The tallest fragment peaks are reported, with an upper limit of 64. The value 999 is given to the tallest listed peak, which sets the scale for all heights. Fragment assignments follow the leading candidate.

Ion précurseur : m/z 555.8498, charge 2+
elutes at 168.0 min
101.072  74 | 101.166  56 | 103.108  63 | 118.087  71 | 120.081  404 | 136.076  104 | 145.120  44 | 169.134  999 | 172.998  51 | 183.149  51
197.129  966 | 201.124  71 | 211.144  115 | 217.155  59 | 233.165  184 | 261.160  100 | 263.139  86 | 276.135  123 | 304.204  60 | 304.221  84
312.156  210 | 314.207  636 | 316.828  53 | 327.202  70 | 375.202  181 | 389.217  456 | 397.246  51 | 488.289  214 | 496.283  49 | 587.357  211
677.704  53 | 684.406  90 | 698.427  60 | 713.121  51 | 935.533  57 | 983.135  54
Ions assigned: 118.087 is y1; 217.155 is y2; 314.207 is y3; 261.160 is b2; 389.217 is b3; 488.289 is b4; 587.357 is b5; 684.406 is b6; 233.165 is a2; 327.202 is int(QVV); 375.202 is int(FQV); 101.072 is imm. Q; 120.081 is imm. F
Proposed peptide: IFQVVPIPVV (confidence 99%)
Elemental formula: C56H91N11O12
Theoretical neutral mass: 1109.6849 Da
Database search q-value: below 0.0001
Protein's organism: Homo sapiens
Termini: one end was not made by the enzyme
Residues whose order the peaks leave open: I1-F2

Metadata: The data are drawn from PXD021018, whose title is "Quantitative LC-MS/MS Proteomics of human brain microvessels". Organism(s): Homo sapiens. Experimental condition: material: brain microvessels; extract: tryptic peptides (FASP). Proteolytic enzyme: trypsin. Instrument: Q Exactive HF (fragmentation by HCD).